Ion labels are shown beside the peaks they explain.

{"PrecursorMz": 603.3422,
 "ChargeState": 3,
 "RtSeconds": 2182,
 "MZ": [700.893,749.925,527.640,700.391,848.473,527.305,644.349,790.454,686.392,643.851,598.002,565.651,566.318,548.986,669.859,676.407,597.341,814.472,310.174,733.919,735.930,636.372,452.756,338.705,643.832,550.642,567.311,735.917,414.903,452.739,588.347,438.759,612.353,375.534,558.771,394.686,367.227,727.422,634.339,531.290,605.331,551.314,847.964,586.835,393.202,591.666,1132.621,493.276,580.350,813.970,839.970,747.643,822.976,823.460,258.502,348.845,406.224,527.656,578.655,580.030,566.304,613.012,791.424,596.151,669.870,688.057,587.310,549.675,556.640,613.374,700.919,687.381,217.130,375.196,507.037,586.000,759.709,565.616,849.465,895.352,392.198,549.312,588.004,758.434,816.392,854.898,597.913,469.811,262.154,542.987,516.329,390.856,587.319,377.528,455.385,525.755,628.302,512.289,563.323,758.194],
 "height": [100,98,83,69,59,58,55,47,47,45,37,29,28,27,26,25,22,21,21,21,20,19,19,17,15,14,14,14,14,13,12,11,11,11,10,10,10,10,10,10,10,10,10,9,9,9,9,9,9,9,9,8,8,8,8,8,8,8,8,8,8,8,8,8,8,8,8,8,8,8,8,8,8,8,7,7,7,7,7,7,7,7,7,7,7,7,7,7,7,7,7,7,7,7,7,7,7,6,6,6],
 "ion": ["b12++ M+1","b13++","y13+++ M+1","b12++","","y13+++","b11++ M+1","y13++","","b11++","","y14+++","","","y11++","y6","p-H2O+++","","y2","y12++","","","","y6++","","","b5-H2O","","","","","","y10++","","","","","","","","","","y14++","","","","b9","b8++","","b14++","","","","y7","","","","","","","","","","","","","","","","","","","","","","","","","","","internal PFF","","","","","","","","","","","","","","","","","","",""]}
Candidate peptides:
#1 IDLKDRPFFPGLVKY, 0.99
Intensity explained: 48%; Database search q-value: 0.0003; Precursor neutral mass: 1807.005 Da; Order taken from the database: R6-F8, P10-G11

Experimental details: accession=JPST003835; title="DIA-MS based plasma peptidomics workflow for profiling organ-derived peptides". The analysed material came from Mus musculus. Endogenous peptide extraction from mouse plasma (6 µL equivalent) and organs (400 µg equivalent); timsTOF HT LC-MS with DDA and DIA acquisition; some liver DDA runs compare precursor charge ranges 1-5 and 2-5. Sample details: material: muscle; extract: endogenous peptide extract. Undigested sample; no protease applied. Measured on timsTOF HT.